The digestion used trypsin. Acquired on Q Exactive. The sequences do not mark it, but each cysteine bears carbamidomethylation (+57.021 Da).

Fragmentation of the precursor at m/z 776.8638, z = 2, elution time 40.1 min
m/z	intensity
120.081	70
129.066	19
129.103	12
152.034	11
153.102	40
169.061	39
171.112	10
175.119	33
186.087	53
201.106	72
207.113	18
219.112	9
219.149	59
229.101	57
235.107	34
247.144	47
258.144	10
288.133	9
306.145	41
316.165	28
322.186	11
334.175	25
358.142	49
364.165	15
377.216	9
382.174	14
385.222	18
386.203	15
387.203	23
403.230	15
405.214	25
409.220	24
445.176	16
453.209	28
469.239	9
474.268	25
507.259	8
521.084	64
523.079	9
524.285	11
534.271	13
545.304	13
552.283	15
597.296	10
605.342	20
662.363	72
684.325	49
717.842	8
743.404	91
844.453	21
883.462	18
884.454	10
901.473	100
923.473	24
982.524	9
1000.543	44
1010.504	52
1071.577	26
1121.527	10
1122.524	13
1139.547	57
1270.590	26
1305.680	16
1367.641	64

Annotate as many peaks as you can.
175.119 y(1)+ +R
322.186 y(2)+ +F
409.220 y(3)+ +S
605.342 y(5)+ +PV
662.363 y(6)+ +G
923.473 y(8)+ +FN
1010.504 y(9)+ +S
1139.547 y(10)+ +E
1270.590 y(11)+ +M
1367.641 y(12)+ +P
684.325 y(12)++
186.087 b(2)+ +GQ
1122.524 y(10)-NH3+
169.061 b(2)-NH3+
358.142 int PME
445.176 int PMES
120.081 immonium F

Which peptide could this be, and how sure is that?
1. GQPMESFNGPVSFR | near certain, 99%
Likely also present: VFSFAVGTPTAAQQK, 2+, precursor 776.41. Ions: b(2)+ 247.144, b(3)+ 334.175, y(3)+ 403.230, y(4)+ 474.268, y(5)+ 545.304, b(5)+ 552.283, y(7)+ 743.404, y(8)+ 844.453, y(9)+ 901.473, y(10)+ 1000.543, y(11)+ 1071.577, y(13)+ 1305.680